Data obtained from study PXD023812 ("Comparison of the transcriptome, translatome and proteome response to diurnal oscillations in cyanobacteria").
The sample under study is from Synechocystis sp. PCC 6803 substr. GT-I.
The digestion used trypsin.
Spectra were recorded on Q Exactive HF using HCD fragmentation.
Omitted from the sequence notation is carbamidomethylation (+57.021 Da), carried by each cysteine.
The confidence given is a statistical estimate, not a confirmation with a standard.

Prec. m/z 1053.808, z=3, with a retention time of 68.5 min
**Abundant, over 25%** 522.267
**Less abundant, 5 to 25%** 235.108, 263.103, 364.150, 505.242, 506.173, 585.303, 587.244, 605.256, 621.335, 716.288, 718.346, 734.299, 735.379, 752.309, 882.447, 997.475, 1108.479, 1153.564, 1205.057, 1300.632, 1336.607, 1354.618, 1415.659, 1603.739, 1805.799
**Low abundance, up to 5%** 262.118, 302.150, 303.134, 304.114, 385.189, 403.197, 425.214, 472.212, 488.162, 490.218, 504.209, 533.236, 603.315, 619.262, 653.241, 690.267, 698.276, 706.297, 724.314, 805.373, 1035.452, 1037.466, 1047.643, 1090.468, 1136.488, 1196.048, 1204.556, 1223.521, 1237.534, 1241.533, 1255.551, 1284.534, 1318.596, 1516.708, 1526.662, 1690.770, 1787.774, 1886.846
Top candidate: N[+0.9840]FTGTTEPGFTSIN[+0.9840]SSTDFVGDFNVPSYR
Confidence: 0.98
Calculated monoisotopic mass: 3158.3993 Da | Share of listed intensity explained: 77% | Bonds covered: 17 of 28 | Organism: Synechocystis sp. | Observed mass: 3158.402 Da | Stretches of unproven order: N1-F2, G4-E7, P8-S12, V20-G21, S27-R29
Peak assignments: y3 = 425.214, y4 = 522.267, y5 = 621.335, y6 = 735.379, y7 = 882.447, y8 = 997.475, y10 = 1153.564, y11 = 1300.632, y12 = 1415.659, y13 = 1516.708, y14 = 1603.739, y15 = 1690.770, y16 = 1805.799, y22^2+ = 1204.556, b2 = 263.103, b3 = 364.150, b7 = 752.309, b12 = 1241.533, b13 = 1354.618, y4-17 = 505.242, y6-17 = 718.346, y9-17 = 1037.466, y16-18 = 1787.774, y22-17^2+ = 1196.048, b5-18 = 504.209, b6-18 = 605.256, b7-18 = 734.299, b10-18 = 1035.452, b11-18 = 1136.488, b12-18 = 1223.521, b13-18 = 1336.607, a2 = 235.108, a7 = 724.314, internal FN = 262.118, internal PGF = 302.150, internal STD = 304.114, internal PGFT = 403.197, internal PGFTSI = 603.315, y22^2+ 13C = 1205.057